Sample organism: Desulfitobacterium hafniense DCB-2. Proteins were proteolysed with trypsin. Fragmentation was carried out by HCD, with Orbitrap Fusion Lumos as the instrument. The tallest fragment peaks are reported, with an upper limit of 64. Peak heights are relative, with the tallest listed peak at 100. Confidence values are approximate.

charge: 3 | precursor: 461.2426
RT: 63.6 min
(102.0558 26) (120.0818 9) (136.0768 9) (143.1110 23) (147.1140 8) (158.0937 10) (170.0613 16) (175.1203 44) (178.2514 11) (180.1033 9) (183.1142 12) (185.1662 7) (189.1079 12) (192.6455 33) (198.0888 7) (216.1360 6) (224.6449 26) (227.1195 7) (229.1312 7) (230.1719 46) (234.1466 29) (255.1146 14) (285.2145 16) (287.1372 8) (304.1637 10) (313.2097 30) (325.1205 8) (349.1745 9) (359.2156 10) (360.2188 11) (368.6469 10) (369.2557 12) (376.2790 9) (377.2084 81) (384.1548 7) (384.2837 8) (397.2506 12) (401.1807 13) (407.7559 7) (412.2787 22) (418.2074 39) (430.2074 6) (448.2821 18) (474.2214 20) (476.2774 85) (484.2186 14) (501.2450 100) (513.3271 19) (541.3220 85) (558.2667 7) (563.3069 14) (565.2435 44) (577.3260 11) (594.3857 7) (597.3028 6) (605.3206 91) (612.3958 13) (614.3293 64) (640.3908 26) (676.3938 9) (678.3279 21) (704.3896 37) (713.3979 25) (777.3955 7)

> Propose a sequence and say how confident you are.
(+229.16)-M(+15.99)VEVIM(+15.99)NER
How sure: 99%
Alternatives: nothing close

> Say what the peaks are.
  102.0558 immonium E
  158.0937 y1-NH3
  175.1203 y1
  230.1719 cleaved tag
  287.1372 y2-NH3
  304.1637 y2
  377.2084 b1
  401.1807 y3-NH3
  412.2787 b2-CH4SO
  418.2074 y3
  448.2821 a2
  476.2774 b2
  501.2450 y4-CH4SO
  541.3220 b3-CH4SO
  565.2435 y4
  577.3260 a3
  605.3206 b3
  614.3293 y5-CH4SO
  640.3908 b4-CH4SO
  676.3938 a4
  678.3279 y5
  704.3896 b4
  713.3979 y6-CH4SO
  777.3955 y6